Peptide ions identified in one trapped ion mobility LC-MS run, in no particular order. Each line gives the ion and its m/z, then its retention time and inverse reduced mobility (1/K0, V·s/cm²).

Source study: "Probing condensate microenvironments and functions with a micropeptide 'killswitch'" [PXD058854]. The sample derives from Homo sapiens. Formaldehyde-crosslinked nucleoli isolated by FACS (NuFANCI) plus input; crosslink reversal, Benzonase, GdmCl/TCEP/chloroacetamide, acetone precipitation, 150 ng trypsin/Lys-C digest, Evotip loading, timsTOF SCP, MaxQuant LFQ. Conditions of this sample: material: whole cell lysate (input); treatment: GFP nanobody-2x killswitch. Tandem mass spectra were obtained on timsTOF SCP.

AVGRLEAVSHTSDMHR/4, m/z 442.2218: 16.0 min, 1/K0 0.730
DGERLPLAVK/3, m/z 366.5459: 27.3 min, 1/K0 0.698
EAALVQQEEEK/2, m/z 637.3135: 16.5 min, 1/K0 0.939
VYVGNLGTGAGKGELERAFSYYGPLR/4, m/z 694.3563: 44.4 min, 1/K0 0.950
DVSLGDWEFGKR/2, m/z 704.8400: 39.6 min, 1/K0 1.012
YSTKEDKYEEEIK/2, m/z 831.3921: 15.7 min, 1/K0 1.051
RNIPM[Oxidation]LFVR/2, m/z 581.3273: 31.7 min, 1/K0 0.904
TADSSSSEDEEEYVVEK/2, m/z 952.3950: 20.8 min, 1/K0 1.099
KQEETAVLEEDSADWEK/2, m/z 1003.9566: 29.7 min, 1/K0 1.164
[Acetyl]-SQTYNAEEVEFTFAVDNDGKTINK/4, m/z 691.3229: 37.3 min, 1/K0 0.887
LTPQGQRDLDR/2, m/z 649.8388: 13.2 min, 1/K0 0.965
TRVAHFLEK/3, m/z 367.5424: 16.7 min, 1/K0 0.713
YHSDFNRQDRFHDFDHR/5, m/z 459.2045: 18.1 min, 1/K0 0.779
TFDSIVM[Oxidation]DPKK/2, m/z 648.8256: 23.3 min, 1/K0 0.953
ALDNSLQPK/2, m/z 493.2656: 18.7 min, 1/K0 0.844
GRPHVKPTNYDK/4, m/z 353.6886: 10.9 min, 1/K0 0.690
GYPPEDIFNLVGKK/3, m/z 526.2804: 44.7 min, 1/K0 0.768
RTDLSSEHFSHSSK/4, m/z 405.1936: 12.0 min, 1/K0 0.715
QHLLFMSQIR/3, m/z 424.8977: 36.2 min, 1/K0 0.733
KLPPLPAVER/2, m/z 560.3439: 30.0 min, 1/K0 0.879
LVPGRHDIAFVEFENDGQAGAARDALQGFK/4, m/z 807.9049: 42.2 min, 1/K0 1.029
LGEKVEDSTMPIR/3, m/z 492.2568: 25.0 min, 1/K0 0.810
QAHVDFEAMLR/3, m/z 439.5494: 37.0 min, 1/K0 0.771
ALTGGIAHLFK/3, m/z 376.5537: 37.5 min, 1/K0 0.702
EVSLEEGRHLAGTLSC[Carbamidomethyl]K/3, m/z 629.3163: 24.1 min, 1/K0 0.881
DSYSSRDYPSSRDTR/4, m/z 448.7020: 12.3 min, 1/K0 0.784
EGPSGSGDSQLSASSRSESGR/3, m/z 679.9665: 12.8 min, 1/K0 0.928
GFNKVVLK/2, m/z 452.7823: 23.1 min, 1/K0 0.815
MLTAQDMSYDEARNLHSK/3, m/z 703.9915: 26.9 min, 1/K0 0.942
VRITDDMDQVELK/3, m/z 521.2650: 31.7 min, 1/K0 0.768
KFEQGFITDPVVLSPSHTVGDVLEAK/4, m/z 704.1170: 47.5 min, 1/K0 0.925
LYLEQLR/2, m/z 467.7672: 32.3 min, 1/K0 0.831
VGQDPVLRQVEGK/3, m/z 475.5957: 23.5 min, 1/K0 0.752
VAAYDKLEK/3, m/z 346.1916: 15.7 min, 1/K0 0.669
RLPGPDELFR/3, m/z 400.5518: 36.8 min, 1/K0 0.717
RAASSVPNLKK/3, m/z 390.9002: 12.3 min, 1/K0 0.716
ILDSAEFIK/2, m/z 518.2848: 35.2 min, 1/K0 0.839
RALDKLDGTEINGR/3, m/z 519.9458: 20.0 min, 1/K0 0.837
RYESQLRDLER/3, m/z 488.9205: 19.1 min, 1/K0 0.774
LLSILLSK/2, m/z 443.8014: 42.8 min, 1/K0 0.792
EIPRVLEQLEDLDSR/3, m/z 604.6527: 48.2 min, 1/K0 0.838
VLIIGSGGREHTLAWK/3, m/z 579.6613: 33.4 min, 1/K0 0.880
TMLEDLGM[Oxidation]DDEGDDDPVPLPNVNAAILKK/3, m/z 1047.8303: 49.9 min, 1/K0 1.062
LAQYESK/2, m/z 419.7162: 11.5 min, 1/K0 0.769
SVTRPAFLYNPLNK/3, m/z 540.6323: 38.6 min, 1/K0 0.763
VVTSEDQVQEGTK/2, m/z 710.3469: 13.9 min, 1/K0 0.962
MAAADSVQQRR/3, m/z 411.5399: 11.7 min, 1/K0 0.727
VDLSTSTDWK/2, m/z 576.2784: 28.4 min, 1/K0 0.895
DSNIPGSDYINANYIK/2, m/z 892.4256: 39.3 min, 1/K0 1.122
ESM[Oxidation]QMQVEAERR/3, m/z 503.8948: 18.4 min, 1/K0 0.782
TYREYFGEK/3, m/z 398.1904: 18.9 min, 1/K0 0.688
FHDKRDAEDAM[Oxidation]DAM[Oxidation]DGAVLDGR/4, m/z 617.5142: 33.4 min, 1/K0 0.841
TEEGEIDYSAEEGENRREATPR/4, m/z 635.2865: 18.4 min, 1/K0 0.878
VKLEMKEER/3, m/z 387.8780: 14.3 min, 1/K0 0.706
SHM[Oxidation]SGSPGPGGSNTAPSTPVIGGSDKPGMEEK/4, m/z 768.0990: 22.7 min, 1/K0 1.001
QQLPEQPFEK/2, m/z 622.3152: 26.1 min, 1/K0 0.925
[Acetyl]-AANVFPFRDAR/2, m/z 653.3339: 40.8 min, 1/K0 0.971
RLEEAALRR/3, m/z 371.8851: 13.4 min, 1/K0 0.698
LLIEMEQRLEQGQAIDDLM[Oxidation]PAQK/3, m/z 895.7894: 44.9 min, 1/K0 1.099
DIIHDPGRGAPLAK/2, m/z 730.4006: 23.3 min, 1/K0 1.022
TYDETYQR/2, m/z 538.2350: 12.9 min, 1/K0 0.849